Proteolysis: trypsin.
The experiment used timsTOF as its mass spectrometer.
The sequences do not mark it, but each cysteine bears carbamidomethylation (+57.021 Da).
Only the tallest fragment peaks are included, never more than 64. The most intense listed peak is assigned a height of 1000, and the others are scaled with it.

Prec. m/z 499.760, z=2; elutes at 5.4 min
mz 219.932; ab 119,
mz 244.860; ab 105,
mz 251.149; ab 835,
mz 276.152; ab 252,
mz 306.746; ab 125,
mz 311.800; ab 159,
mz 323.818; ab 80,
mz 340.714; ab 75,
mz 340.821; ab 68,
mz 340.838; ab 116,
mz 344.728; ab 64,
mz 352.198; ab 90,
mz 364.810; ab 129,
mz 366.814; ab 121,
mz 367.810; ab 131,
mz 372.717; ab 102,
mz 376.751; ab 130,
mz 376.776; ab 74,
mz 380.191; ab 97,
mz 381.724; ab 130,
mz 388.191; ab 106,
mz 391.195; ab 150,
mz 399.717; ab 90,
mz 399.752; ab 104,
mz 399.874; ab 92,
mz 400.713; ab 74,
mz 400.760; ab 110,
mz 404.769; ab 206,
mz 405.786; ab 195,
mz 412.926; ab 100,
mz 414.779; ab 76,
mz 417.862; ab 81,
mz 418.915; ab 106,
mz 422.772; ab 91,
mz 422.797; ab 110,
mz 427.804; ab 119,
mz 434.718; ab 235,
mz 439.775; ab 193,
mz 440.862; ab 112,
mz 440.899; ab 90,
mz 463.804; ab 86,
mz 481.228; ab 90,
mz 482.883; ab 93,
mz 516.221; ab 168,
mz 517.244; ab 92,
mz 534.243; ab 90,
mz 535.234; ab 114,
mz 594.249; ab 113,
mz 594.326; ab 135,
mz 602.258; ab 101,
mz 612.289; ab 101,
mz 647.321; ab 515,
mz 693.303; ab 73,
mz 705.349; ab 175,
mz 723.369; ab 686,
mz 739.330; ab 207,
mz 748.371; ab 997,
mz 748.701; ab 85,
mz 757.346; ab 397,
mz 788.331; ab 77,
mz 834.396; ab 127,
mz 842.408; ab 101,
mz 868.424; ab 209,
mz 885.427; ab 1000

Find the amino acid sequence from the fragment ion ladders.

The precursor is at m/z 499.760, its charge is 2+, and its neutral mass is 997.505 Da.

y ladder as read from the C-terminus, with water plus a proton (19.018) as the base:
y2 276.152: +257.134 = a mass that would fit A + W, or E + K, or R + T
y4 534.243: +258.091 = perhaps E + E
y5 647.321: +113.078 = L/I
y6 748.371: +101.050 = T
y7 885.427: +137.056 = H
The gap from the last y ion to the whole peptide (MH+) is 113.09, which corresponds to L/I

b series, read from the N-terminus, starting from a proton (1.007):
b2 251.149: +250.142 = a mass that would fit H + L/I
b3 352.198: +101.049 = T
b5 594.326: +242.128 = a mass that would fit E + L/I, or K + N
b6 723.369: +129.043 = E
From the last b ion to the whole peptide (MH+ - H2O): 257.13 = a mass that would fit A + W, or E + K, or R + T

Given the precursor mass, the b ion at 594.326 and the y ion at 534.243 break bonds that are 129.05 apart: E

What the steps support is LHTLEE<257.134>; they leave the rest open. L = Leu or Ile.

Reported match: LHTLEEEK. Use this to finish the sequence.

Gap 257.134 -> EK (257.138)
Whole peptide: calculated 997.508 Da, measured 997.505.

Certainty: very high, 99%
Ions assigned:
ion	m/z
b2	251.149
y2	276.152
b3	352.198
y4-H2O	516.221
y4	534.243
b5	594.326
y5	647.321
b6-H2O	705.349
b6	723.369
y6	748.371
b7-H2O	834.396
y7	885.427